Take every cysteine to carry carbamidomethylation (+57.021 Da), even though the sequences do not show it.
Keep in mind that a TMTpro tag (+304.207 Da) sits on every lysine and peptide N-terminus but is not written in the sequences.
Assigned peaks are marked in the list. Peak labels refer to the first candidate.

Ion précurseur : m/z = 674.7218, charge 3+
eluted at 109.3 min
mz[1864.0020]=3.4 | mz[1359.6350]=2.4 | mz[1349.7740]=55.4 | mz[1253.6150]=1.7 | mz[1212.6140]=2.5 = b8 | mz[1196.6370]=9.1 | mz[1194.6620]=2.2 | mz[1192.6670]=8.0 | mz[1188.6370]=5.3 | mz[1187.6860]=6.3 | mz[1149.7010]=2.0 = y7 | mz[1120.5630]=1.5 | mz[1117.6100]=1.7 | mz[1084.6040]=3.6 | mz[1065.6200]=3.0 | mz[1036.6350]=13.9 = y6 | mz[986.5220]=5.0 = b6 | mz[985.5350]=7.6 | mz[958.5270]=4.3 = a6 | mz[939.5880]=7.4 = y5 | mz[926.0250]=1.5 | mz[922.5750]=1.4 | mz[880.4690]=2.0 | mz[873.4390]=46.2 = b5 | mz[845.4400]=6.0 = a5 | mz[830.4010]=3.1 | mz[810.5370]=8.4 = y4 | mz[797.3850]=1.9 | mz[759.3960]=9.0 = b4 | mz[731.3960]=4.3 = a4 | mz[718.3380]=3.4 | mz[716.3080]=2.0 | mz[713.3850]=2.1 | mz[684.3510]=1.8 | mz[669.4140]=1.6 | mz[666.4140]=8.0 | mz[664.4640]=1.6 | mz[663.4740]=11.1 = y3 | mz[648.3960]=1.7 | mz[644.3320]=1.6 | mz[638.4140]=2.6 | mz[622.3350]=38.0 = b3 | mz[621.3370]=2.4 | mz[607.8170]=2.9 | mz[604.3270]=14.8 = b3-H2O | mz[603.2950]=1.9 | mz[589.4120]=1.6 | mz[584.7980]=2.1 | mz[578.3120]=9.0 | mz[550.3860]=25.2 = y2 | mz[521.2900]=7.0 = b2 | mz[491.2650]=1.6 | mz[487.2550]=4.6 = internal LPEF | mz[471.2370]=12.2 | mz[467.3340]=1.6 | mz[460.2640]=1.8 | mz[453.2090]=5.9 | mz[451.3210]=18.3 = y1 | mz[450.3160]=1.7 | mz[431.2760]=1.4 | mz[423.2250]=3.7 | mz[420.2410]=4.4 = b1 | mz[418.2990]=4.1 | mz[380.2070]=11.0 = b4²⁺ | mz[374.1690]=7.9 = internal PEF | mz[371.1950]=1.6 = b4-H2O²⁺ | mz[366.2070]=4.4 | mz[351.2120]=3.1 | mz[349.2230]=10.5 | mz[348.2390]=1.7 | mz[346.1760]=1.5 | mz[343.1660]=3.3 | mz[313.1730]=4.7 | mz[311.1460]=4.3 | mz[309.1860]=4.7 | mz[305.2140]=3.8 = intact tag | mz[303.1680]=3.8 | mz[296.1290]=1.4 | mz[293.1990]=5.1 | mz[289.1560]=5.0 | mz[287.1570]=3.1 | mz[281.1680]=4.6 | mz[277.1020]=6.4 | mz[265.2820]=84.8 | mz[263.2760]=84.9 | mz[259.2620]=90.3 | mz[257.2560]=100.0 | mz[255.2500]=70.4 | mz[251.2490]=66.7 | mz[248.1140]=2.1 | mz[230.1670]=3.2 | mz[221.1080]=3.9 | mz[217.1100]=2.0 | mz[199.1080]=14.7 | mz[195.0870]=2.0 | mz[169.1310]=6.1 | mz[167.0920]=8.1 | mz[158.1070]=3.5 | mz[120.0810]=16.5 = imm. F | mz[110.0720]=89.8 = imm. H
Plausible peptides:
#1 DTTHNLPEFIVK: 99%
Modifications: only the fixed ones | Molecular formula: C80[13C]14H150N18[15N]4O26 | Theoretical neutral mass: 2021.1443 Da | Precursor mass error: -0.3 ppm | Explained intensity: 31% | Cleavages seen: 11 of 11 | Precursor neutral mass: 2021.144 Da

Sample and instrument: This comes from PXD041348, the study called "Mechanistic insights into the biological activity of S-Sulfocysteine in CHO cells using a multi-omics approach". Sampled organism(s): Cricetulus griseus. The sample: run type: fraction series; strain: CHO-K1 GS; material: cells; extract: tryptic peptides, high pH reversed-phase fraction; fraction: fraction 3. Digestion enzyme: trypsin. The measurements were made on timsTOF Pro.